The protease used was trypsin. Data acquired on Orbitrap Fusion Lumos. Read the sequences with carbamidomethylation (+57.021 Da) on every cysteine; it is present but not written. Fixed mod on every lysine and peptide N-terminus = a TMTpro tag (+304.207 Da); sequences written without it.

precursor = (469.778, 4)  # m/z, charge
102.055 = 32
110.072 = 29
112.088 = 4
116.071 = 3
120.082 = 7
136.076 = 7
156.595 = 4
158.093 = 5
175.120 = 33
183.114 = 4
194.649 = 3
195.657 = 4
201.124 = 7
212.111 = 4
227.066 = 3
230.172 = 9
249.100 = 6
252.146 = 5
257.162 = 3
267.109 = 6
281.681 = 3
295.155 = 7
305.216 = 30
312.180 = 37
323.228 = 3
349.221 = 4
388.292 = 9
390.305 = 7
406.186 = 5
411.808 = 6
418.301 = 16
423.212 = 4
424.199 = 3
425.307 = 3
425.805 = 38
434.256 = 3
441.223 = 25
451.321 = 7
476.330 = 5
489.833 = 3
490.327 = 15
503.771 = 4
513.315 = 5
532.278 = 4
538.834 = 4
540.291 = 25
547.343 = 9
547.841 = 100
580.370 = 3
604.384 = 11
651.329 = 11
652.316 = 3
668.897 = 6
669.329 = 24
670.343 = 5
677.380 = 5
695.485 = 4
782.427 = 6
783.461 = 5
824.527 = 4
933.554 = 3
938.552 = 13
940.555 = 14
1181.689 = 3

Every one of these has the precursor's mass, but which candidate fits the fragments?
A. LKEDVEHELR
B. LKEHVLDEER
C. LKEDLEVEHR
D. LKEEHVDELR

LKEDLEVEHR, candidate C.

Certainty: firm, 99%
Fragment assignments: 547.841 is b(4)^2+; 425.805 is b(2)^2+; 312.180 is y(2); 175.120 is y(1); 102.055 is imm. E; 305.216 is whole tag; 110.072 is imm. H; 540.291 is y(4); 441.223 is y(3); 669.329 is y(5); 418.301 is b(1); 490.327 is b(3)^2+; 938.552 is parent^2+; 651.329 is y(5)-H2O; 604.384 is b(5)^2+; 295.155 is y(2)-NH3; 390.305 is a(1); 267.109 is internal-EH; 249.100 is internal-EH-H2O; 677.380 is internal-KED; 158.093 is y(1)-NH3; 112.088 is imm. R-NH3; 538.834 is b(4)-H2O^2+; 212.111 is y(3)-H2O^2+; 423.212 is y(3)-H2O; 156.595 is y(2)^2+; 424.199 is y(3)-NH3